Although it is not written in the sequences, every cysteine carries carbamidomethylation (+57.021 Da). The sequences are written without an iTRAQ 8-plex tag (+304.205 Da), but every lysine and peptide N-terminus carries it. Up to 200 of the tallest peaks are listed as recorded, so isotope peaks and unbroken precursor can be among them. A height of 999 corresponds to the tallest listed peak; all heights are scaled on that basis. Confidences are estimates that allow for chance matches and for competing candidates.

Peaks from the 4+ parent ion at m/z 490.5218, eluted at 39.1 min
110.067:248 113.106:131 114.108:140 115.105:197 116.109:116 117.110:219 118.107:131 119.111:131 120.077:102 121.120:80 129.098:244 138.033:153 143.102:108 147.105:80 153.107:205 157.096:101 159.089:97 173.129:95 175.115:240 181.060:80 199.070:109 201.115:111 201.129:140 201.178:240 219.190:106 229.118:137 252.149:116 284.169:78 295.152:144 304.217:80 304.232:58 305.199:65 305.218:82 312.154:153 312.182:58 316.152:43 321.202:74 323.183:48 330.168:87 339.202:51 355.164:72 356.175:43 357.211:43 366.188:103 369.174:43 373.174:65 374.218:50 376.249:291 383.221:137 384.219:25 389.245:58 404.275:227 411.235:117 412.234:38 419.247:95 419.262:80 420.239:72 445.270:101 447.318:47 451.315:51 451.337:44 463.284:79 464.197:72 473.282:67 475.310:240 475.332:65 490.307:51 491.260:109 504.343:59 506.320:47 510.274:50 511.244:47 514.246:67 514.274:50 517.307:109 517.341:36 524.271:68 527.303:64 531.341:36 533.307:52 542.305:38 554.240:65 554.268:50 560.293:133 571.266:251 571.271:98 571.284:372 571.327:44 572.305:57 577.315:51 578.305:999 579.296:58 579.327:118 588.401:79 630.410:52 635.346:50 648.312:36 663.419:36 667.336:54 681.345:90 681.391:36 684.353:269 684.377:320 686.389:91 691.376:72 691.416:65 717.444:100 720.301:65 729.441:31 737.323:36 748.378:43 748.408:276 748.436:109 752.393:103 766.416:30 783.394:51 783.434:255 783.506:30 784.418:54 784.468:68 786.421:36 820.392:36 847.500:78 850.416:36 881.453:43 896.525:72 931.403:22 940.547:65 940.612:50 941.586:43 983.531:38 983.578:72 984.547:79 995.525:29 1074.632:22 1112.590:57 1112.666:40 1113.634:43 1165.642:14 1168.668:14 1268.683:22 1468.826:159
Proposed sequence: ASDLGVESIVIGMAHR (99%)
Elemental formula: C77[13C]7H143N24[15N]O26S; Monoisotopic mass: 1958.0562 Da; Matched intensity: 33%; Backbone bonds with an ion: 14 of 15; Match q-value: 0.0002; Protein match: 2-oxoglutarate dehydrogenase, mitochondrial (Ahy_A04g017206, A0A445DAD3); Taxon: Arachis hypogaea
Fragment matches: reporter ion at 113.106, reporter ion at 114.108, reporter ion at 115.105, reporter ion at 116.109, reporter ion at 117.110, reporter ion at 118.107, reporter ion at 119.111, reporter ion at 121.120, y(2)-NH3 at 295.152, y(2) at 312.182, SDL internal at 316.152, y(3)-NH3 at 366.188, b(1) at 376.249, y(3) at 383.221, b(2)-H2O at 445.270, b(2) at 463.284, y(4) at 514.246, y(5)-NH3 at 554.240, b(3)-H2O at 560.293, y(5) at 571.271, b(3) at 578.305, y(6)-NH3 at 667.336, y(6) at 684.353, y(13)^2 at 691.376, b(5) at 748.408, y(7)-NH3 at 766.416, y(15)-H2O^2 at 783.394, y(7) at 783.434, y(8) at 896.525, y(9) at 983.531, y(10) at 1112.590, y(12) at 1268.683

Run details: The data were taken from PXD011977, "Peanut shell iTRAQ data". Organism: Arachis hypogaea. Conditions of this sample: run type: fraction series; material: shell; extract: high-pH reversed-phase peptide fraction; itraq channels: mixed treatment conditions. Proteolysis was carried out with trypsin. Measured on TripleTOF 5600.